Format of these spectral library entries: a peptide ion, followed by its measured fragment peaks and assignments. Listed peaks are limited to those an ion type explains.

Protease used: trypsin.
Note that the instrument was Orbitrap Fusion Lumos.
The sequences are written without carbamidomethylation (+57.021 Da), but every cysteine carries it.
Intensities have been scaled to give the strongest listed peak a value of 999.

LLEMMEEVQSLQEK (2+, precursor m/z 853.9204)
[104.053,78] (immonium M)
[129.102,62] (y1-H2O)
[130.086,45] (y1-NH3)
[147.113,100] (y1)
[199.180,999] (a2)
[215.139,63] (int. LE-CO)
[227.175,843] (b2)
[228.135,41] (int. VQ)
[233.095,150] (int. EM-CO)
[235.093,60] (int. MM-CO)
[242.149,46] (int. LQ)
[243.134,224] (int. LE)
[258.108,54] (int. QE)
[258.145,115] (y2-H2O)
[259.092,96] (int. EE)
[261.090,256] (int. EM)
[263.089,80] (int. MM)
[276.155,119] (y2)
[329.184,69] (int. QSL)
[356.217,620] (b3)
[374.119,95] (int. EMM-H2O)
[374.174,146] (int. LEM)
[386.202,156] (y3-H2O)
[387.187,230] (y3-NH3)
[390.132,127] (int. MEE)
[392.130,124] (int. EMM)
[404.213,186] (y3)
[458.225,40] (int. SLQE)
[487.260,78] (b4)
[489.200,39] (int. MEEV)
[505.213,48] (int. LEMM)
[517.297,184] (y4)
[521.176,87] (int. EMME)
[604.329,505] (y5)
[714.376,80] (y6-H2O)
[715.362,255] (y6-NH3)
[732.386,302] (y6)
[831.457,352] (y7)
[942.484,45] (y8-H2O)
[960.500,339] (y8)
[1071.530,107] (y9-H2O)
[1072.520,54] (y9-NH3)
[1089.540,540] (y9)
[1220.579,475] (y10)
[1351.623,272] (y11)
[1462.659,52] (y12-H2O)
[1480.676,128] (y12)
Chance of being right: 0.99

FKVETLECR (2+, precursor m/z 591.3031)
[120.080,70] (immonium F)
[175.119,43] (y1)
[201.123,12] (int. VE-CO)
[229.116,11] (int. VE)
[259.144,23] (b2-NH3)
[276.170,209] (b2)
[318.122,44] (y2-NH3)
[330.167,12] (int. VET)
[335.149,102] (y2)
[357.227,36] (b3-H2O)
[375.239,129] (b3)
[464.192,36] (y3)
[486.266,10] (b4-H2O)
[504.282,15] (b4)
[577.276,82] (y4)
[678.323,224] (y5)
[789.351,65] (y6-H2O)
[807.366,524] (y6)
[888.425,29] (y7-H2O)
[906.433,999] (y7)
[1016.513,25] (y8-H2O)
[1034.531,149] (y8)
Chance of being right: 0.99

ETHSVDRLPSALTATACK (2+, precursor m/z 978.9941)
[110.071,91] (immonium H)
[129.102,77] (y1-H2O)
[130.086,56] (y1-NH3)
[133.042,69] (immonium C(cam))
[147.113,86] (y1)
[290.117,49] (y2-NH3)
[307.143,415] (y2)
[350.144,53] (b3-H2O)
[368.156,77] (b3)
[378.182,164] (y3)
[479.226,174] (y4)
[550.264,113] (y5)
[552.775,48] (b10-H2O^2)
[588.292,94] (b11-H2O^2)
[597.300,109] (b11^2)
[644.842,59] (b12-H2O^2)
[651.306,116] (y6)
[653.843,130] (b12^2)
[669.283,53] (b6)
[730.876,124] (b14-H2O^2)
[746.390,57] (y7-H2O)
[816.926,50] (b16-H2O^2)
[825.386,97] (b7)
[938.471,137] (b8)
[1019.518,90] (y10)
[1278.684,81] (a12)
[1288.687,84] (y12)
[1306.676,109] (b12)
[1389.713,192] (b13-H2O)
[1407.734,198] (b13)
[1561.803,51] (b15-H2O)
[1956.969,999] (parent)
Chance of being right: 0.99

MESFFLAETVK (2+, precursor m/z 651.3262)
[104.053,498] (immonium M)
[120.081,334] (immonium F)
[129.102,79] (y1-H2O)
[130.086,47] (y1-NH3)
[147.113,134] (y1)
[199.071,51] (int. ES-H2O)
[201.088,37] (int. AE)
[207.112,161] (int. SF-CO)
[217.081,42] (int. ES)
[233.095,999] (a2)
[233.165,52] (int. FL-CO)
[235.107,101] (int. SF)
[243.079,35] (b2-H2O)
[246.182,74] (y2)
[261.090,782] (b2)
[261.159,45] (int. FL)
[267.149,56] (int. FF-CO)
[284.124,68] (int. AET-H2O)
[295.145,48] (int. FF)
[302.133,72] (int. AET)
[330.111,220] (b3-H2O)
[332.196,42] (int. FLA)
[347.228,268] (y3)
[348.121,266] (b3)
[382.177,271] (int. SFF)
[408.229,39] (int. FFL)
[458.260,71] (y4-H2O)
[476.272,203] (y4)
[547.308,414] (y5)
[660.391,535] (y6)
[807.459,755] (y7)
[954.526,310] (y8)
[1023.550,52] (y9-H2O)
[1041.558,924] (y9)
[1152.592,81] (y10-H2O)
[1170.606,245] (y10)
Chance of being right: 0.99